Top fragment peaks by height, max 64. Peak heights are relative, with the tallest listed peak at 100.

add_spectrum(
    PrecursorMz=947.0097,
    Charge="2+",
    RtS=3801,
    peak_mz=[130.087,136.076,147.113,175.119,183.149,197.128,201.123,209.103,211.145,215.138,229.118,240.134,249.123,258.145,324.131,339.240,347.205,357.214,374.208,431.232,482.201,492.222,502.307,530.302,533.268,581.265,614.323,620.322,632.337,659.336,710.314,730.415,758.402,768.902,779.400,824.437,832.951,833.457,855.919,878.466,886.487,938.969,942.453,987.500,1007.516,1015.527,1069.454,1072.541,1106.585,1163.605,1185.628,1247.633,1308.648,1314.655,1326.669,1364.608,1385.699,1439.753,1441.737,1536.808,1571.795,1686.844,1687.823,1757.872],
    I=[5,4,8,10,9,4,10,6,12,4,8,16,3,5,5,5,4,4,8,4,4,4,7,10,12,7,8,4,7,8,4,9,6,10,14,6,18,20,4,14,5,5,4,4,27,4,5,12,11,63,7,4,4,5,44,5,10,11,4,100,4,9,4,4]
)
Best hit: VEKPLYGVEVFVGETAR (99%)
Modified residues: none | From protein: Titin (Ttn, A2ASS6) | Residues: 13542-13558 | Protein's organism: Mus musculus | Stretches of unproven order: V1-E2, G13-E14
Annotated peaks:
* 136.076 = imm Y
* 175.119 = y1
* 183.149 = internal PL-CO
* 201.123 = a2
* 211.145 = internal PL
* 229.118 = b2
* 240.134 = internal EK-H2O
* 258.145 = internal EK
* 339.240 = internal KPL
* 347.205 = y3
* 357.214 = b3
* 374.208 = internal PLY
* 431.232 = y8-NH3++
* 533.268 = y5
* 614.323 = y6-H2O
* 632.337 = y6
* 659.336 = internal PLYGVE
* 730.415 = b6
* 768.902 = y14++
* 779.400 = y7
* 824.437 = b15++
* 832.951 = y15++
* 833.457 = y15++ isotope
* 878.466 = y8
* 1007.516 = y9
* 1106.585 = y10
* 1163.605 = y11
* 1308.648 = y12-H2O
* 1326.669 = y12
* 1439.753 = y13
* 1536.808 = y14

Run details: The specimen is from Mus musculus. The protease used was trypsin. These are HCD spectra acquired on Q Exactive HF.